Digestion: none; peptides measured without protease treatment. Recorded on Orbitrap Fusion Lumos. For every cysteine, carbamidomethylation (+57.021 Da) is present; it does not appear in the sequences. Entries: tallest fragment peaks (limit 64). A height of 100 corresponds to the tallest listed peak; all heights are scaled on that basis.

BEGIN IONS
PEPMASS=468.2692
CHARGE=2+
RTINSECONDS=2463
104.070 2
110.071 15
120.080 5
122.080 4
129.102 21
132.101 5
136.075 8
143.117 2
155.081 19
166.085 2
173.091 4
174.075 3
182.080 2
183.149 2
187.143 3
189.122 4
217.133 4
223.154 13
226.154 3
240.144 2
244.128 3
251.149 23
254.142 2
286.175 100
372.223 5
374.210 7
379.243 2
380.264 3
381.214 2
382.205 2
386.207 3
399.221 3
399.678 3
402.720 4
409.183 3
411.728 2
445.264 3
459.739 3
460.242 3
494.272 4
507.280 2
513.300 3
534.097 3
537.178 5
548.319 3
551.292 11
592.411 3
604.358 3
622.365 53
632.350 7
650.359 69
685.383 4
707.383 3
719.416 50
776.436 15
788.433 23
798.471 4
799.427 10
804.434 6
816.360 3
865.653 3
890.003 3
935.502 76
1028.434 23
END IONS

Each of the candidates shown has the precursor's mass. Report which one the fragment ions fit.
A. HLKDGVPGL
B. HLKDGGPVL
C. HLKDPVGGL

Candidate A, HLKDGVPGL. Count of matched b and y ions: 13 for A, 9 for B and 10 for C.

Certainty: 0.99
Assigned peaks: 110.07 = immonium H; 132.10 = y1; 155.08 = int. PG; 189.12 = y2; 223.15 = a2; 244.13 = int. KD; 251.15 = b2; 286.18 = y3; 374.21 = b7^2; 379.24 = b3; 402.72 = b8^2; 494.27 = b4; 551.29 = b5; 622.37 = a6; 632.35 = b6-H2O; 650.36 = b6; 685.38 = y7; 776.44 = a8; 798.47 = y8; 804.43 = b8